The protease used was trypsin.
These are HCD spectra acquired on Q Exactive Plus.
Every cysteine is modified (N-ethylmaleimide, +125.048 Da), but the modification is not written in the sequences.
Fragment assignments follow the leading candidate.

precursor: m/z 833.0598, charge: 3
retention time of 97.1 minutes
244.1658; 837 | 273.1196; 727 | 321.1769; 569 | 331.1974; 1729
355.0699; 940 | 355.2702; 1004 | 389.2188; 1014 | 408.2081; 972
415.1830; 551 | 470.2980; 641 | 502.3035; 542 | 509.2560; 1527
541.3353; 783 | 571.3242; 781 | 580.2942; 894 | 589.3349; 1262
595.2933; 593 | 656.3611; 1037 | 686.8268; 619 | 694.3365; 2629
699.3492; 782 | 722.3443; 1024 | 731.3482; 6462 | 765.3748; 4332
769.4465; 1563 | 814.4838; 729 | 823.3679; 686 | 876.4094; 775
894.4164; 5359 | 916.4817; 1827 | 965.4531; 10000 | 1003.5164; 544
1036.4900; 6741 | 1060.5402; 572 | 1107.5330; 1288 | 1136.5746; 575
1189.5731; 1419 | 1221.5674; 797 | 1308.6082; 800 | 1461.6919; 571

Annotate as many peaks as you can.
273.1196	int(SNA)
321.1769	y3
355.2702	b3
408.2081	y4
415.1830	int(IDAD)
470.2980	b4
509.2560	y5
541.3353	b5
580.2942	y6
595.2933	b11^2
656.3611	b6
686.8268	b13-H2O^2
694.3365	y7
722.3443	b14-H2O^2
731.3482	b14^2
765.3748	y8
769.4465	b7
876.4094	y9-H2O
894.4164	y9
916.4817	b8
965.4531	y10
1003.5164	b9
1036.4900	y11
1060.5402	b10
1107.5330	y12
1189.5731	b11
1221.5674	y13
1308.6082	y14
1461.6919	b14

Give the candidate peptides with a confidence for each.
KIIDADIM[Oxidation]SGESNAAAEANATSSSK
ID confidence: 99%

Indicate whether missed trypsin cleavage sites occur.
Number missed: 1, directly after K1.

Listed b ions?
b3, b4, b5, b6, b7, b8, b9, b10, b11 and b14.

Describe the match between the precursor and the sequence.
Calc. m/z 833.0623, error -3.0 ppm.

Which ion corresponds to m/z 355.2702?
The peak at m/z 355.2702 is the ion b3, which here means the first 3 residues (KII), charge 1+.